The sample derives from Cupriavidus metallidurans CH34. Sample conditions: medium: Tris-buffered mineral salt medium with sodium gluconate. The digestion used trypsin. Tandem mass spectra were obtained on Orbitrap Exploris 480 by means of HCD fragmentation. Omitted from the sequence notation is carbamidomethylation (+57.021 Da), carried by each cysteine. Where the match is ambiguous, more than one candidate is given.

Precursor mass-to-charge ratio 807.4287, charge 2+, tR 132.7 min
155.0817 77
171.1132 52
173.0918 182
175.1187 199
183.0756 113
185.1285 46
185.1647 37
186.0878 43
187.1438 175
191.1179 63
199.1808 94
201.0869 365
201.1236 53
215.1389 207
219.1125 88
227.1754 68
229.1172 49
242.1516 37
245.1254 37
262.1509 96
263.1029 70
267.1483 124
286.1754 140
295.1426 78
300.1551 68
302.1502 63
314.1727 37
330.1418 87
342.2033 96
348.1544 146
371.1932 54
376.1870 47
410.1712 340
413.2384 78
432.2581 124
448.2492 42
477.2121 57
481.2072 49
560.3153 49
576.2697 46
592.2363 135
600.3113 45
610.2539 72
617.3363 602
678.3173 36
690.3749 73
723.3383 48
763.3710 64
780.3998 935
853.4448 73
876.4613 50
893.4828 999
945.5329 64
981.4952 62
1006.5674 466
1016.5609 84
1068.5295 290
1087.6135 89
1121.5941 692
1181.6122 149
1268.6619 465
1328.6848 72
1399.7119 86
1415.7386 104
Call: TLAFLSQYLETATR, secure, 99%
Mass error: -2.0 ppm
Matched intensity: 16%
Observed mass: 1612.843 Da
Stretches of unproven order: T1-L2, L9-E10, T11-T13
Peak annotations:
155.0817 77 ?
171.1132 52 ?
173.0918 182 ?
175.1187 199 y1
183.0756 113 ?
185.1285 46 ?
185.1647 37 ?
186.0878 43 ?
187.1438 175 a2
191.1179 63 ?
199.1808 94 ?
201.0869 365 ?
201.1236 53 ?
215.1389 207 b2
219.1125 88 ?
227.1754 68 ?
229.1172 49 ?
242.1516 37 ?
245.1254 37 ?
262.1509 96 ?
263.1029 70 ?
267.1483 124 ?
286.1754 140 b3
295.1426 78 ?
300.1551 68 ?
302.1502 63 ?
314.1727 37 ?
330.1418 87 ?
342.2033 96 ?
348.1544 146 ?
371.1932 54 ?
376.1870 47 ?
410.1712 340 ?
413.2384 78 ?
432.2581 124 ?
448.2492 42 y4
477.2121 57 ?
481.2072 49 ?
560.3153 49 ?
576.2697 46 ?
592.2363 135 ?
600.3113 45 ?
610.2539 72 ?
617.3363 602 ?
678.3173 36 ?
690.3749 73 y6
723.3383 48 ?
763.3710 64 ?
780.3998 935 ?
853.4448 73 y7
876.4613 50 ?
893.4828 999 ?
945.5329 64 ?
981.4952 62 y8
1006.5674 466 ?
1016.5609 84 ?
1068.5295 290 y9
1087.6135 89 ?
1121.5941 692 ?
1181.6122 149 y10
1268.6619 465 ?
1328.6848 72 y11
1399.7119 86 y12
1415.7386 104 ?